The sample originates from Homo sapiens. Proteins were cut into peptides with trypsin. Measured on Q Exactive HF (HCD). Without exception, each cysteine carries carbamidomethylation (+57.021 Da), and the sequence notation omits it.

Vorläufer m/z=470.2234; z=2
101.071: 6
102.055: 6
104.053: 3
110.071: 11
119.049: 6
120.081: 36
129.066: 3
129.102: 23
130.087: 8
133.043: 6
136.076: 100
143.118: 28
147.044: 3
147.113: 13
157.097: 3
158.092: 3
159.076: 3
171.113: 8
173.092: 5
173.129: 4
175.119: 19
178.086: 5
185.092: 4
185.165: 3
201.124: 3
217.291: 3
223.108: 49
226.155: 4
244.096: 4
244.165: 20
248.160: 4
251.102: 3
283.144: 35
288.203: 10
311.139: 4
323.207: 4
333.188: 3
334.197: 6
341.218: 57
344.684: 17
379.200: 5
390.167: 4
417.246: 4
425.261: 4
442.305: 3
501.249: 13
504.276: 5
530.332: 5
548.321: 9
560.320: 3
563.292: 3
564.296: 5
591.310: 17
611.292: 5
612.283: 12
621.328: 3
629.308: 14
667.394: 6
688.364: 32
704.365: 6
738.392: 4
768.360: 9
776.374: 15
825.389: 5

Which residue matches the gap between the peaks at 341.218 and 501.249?
The distance between the peaks is 160.031, which fits the residue mass of cysteine (C) with carbamidomethylation, 160.031.

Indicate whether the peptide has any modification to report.
No reportable modification.

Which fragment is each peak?
| m/z | ion |
|---|---|
| 147.11 | y1 |
| 244.17 | y2 |
| 341.22 | y3 |
| 501.25 | y4 |
| 629.31 | y5 |
| 776.37 | y6 |
| 311.14 | b2 |
| 129.10 | y1-H2O |
| 130.09 | y1-NH3 |
| 226.16 | y2-H2O |
| 323.21 | y3-H2O |
| 612.28 | y5-NH3 |
| 283.14 | a2 |
| 101.07 | immonium Q |
| 120.08 | immonium F |
| 133.04 | immonium C(cam) |
| 136.08 | immonium Y |

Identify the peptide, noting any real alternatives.
#1 YFQCPPK (confidence 99%)

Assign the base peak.
mz=136.076; ion=immonium Y; description=the immonium ion of tyrosine

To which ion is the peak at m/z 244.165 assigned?
m/z 244.165: y2, the last 2 residues (PK), charge 1+.